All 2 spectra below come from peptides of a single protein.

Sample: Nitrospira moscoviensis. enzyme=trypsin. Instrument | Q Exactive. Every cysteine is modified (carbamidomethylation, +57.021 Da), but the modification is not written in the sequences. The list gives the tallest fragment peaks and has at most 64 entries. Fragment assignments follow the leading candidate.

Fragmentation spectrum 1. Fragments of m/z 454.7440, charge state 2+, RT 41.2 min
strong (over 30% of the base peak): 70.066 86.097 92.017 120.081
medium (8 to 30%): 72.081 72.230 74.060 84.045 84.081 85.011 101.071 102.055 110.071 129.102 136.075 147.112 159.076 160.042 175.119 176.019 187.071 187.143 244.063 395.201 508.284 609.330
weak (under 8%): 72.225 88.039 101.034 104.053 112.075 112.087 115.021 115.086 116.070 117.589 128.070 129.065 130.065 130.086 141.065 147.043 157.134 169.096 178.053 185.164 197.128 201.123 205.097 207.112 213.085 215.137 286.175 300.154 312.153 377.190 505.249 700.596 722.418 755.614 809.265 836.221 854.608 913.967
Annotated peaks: {"y(1) +R": 175.119, "y(3) +GY": 395.201, "y(4) +L": 508.284, "y(5) +T": 609.330, "y(6) +L": 722.418, "b(2) +AD": 187.071, "b(3) +L": 300.154, "y(3)-H2O": 377.190, "a(2)": 159.076, "immonium T": 74.060, "immonium L/I": 86.097, "immonium D": 88.039, "immonium R-NH3": 112.087, "immonium Y": 136.075}
Candidates: {"ADLTLGYR": 0.99}

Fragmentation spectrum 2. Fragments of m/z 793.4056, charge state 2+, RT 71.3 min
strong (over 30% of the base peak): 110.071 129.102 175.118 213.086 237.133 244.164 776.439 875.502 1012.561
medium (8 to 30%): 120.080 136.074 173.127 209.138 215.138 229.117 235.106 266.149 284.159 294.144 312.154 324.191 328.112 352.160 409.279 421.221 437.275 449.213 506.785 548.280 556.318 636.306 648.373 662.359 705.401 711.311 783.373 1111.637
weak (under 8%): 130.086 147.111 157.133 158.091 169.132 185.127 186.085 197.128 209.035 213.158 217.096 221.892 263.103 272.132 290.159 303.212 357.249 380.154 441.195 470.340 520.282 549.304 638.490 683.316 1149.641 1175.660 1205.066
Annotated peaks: {"y(1) +R": 175.118, "y(4) +LFN": 549.304, "y(5) +V": 648.373, "y(6) +G": 705.401, "y(7) +A": 776.439, "y(8) +V": 875.502, "y(9) +H": 1012.561, "y(9)++": 506.785, "y(10) +V": 1111.637, "y(10)++": 556.318, "y(12)++ +PD": 662.359, "b(2) +FD": 263.103, "b(6)": 711.311, "y(1)-NH3": 158.091, "y(2)-NH3": 272.132, "a(2)": 235.106, "a(6)": 683.316, "internal-VH-CO": 209.138, "internal-DP": 213.086, "internal-VL": 213.158, "internal-VH": 237.133, "internal-PDV": 312.154, "internal-DPD": 328.112, "internal-DVH": 352.160, "internal-PDVH": 449.213, "internal-PDVHV": 548.280, "immonium H": 110.071, "immonium F": 120.080}
Candidates: {"FDPDVHVAGVLFNR": 0.99}

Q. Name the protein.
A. Cobyrinate a,c-diamide synthase (cbiA, A0A0K2GBA6).

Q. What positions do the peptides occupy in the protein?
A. FDPDVHVAGVLFNR (140-153), ADLTLGYR (367-374).

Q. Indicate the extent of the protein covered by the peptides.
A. 22 of its 468 residues (5%).